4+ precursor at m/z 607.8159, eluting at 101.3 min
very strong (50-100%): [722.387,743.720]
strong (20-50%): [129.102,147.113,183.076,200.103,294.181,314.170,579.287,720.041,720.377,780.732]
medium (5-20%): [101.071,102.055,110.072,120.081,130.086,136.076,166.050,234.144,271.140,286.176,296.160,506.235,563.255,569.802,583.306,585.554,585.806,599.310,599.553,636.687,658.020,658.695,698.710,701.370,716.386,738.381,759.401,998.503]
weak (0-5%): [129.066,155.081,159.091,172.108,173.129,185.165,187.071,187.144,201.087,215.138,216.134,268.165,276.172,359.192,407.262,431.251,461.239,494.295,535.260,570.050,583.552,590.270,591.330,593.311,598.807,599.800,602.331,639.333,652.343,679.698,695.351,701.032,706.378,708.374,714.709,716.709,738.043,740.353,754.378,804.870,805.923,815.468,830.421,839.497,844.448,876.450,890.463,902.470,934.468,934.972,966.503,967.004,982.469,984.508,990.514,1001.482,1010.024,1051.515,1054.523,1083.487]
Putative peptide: AQAGEGVRPSPM(+15.99)QLELRMVQSK - 70%; AQAGEGVRPSPMQLELRM(+15.99)VQSK - 20%
The peaks do not settle the modification site.
Protein's organism: Homo sapiens
Peaks accounted for (best match):
ion	m/z
immonium Q	101.071
immonium E	102.055
y1-H2O	129.102
y1-NH3	130.086
y1	147.113
a2	172.108
b2-NH3	183.076
b2	200.103
y2-H2O	216.134
y2	234.144
b3	271.140
y7(2+)	431.251
y17(3+)	658.020
y18(3+)	701.032
y18(3+) isotope	701.370
y19(3+)	720.041
y19(3+) isotope	720.377
y12(2+)	738.381
y20(3+)	743.720

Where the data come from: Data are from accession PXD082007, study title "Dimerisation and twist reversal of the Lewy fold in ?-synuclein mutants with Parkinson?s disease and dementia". organism=Homo sapiens. Experimental condition: material: brain; extract: sarkosyl-insoluble fraction; clinical group: Parkinson's disease; method: label-free LC-MS/MS, Q Exactive Plus. The proteins were cleaved with trypsin. Peptide fragmentation: HCD.